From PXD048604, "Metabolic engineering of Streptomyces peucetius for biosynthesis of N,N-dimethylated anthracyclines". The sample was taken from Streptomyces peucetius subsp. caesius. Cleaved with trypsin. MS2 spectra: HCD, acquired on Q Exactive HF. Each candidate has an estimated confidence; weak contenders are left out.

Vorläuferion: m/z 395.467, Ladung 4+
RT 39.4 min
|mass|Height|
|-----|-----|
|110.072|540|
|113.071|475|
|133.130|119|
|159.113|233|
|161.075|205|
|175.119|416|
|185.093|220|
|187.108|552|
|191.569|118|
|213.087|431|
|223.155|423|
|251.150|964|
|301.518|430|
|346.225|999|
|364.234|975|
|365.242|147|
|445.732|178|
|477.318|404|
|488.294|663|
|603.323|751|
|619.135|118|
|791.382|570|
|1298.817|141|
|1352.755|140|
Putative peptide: HLIIPDVGMDGQKR
P(correct): 0.99
Backbone bonds with an ion: 8 of 13
From protein: Adenylyltransferase/sulfurtransferase MoeZ (moeZ, A0ABY6IB72)
Residues: 24-37
Species: Streptomyces peucetius
Observed mass: 1577.839 Da
Peak labels: y(1) = 175.119, y(4) = 488.294, y(5) = 603.323, y(7) = 791.382, y(8)++ = 445.732, b(2) = 251.150, b(3) = 364.234, b(4) = 477.318, b(3)-H2O = 346.225, a(2) = 223.155, PD-CO internal = 185.093, PD internal = 213.087, imm(H) = 110.072